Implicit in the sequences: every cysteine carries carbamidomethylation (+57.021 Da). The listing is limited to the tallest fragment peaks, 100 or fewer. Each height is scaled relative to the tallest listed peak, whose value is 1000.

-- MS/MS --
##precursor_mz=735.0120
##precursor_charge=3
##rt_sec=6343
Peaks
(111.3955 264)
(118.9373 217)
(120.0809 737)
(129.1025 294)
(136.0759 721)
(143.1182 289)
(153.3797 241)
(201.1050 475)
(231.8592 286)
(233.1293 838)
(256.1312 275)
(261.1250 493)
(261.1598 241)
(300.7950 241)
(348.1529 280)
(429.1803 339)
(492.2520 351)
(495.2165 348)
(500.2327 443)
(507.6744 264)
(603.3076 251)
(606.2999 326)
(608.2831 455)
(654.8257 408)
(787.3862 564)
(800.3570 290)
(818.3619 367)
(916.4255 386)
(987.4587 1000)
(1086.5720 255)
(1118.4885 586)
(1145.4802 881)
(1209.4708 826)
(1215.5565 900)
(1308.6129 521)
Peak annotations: F immonium at 120.0809 | y1-18 at 129.1025 | a2 at 143.1182 | internal PMAE at 429.1803 | y3-17 at 495.2165 | y9^2+ at 608.2831 | y5 at 787.3862 | b8-18 at 800.3570 | b8 at 818.3619 | y6 at 916.4255 | y7 at 987.4587 | y8 at 1118.4885 | y9 at 1215.5565
Proposed peptides:
- GILSCEASAVPMAEFQW[Dioxidation]FK, 0.35
Precursor neutral mass: 2202.014 Da

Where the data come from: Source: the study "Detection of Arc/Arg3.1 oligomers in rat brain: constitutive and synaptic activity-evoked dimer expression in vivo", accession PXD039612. In terms of species, the sample is from Rattus norvegicus. Enzyme: trypsin. The fragmentation method was HCD, and the measurements were made on Orbitrap Exploris 480.